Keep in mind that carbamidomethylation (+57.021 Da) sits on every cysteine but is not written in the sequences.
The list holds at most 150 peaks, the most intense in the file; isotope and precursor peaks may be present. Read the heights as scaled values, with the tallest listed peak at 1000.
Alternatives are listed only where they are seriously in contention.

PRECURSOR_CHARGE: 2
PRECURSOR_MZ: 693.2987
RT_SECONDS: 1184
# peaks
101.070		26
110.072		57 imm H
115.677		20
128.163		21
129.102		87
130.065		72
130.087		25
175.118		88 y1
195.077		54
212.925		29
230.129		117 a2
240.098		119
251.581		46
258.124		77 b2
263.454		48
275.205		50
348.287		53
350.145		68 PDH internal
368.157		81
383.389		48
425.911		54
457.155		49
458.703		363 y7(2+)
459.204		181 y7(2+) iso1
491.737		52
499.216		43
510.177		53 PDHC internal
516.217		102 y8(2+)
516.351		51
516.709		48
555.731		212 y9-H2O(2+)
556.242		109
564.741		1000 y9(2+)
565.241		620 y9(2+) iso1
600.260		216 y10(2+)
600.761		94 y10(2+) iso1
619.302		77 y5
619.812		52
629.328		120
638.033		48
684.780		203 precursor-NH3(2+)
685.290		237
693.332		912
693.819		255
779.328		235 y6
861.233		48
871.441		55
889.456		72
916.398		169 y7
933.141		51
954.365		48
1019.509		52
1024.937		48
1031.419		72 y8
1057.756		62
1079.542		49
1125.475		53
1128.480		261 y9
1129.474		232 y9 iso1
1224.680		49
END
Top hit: WAPDHCSEVER 99%
Modifications: only the fixed ones
Chemical formula: C58H84N18O20S
Precursor error: -0.1 ppm
Measured neutral mass: 1384.583 Da
Order not fixed by the main ion series: S7-E10

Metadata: Experimental condition: run type: standard. These are HCD spectra. Sample: chemically synthesised peptides.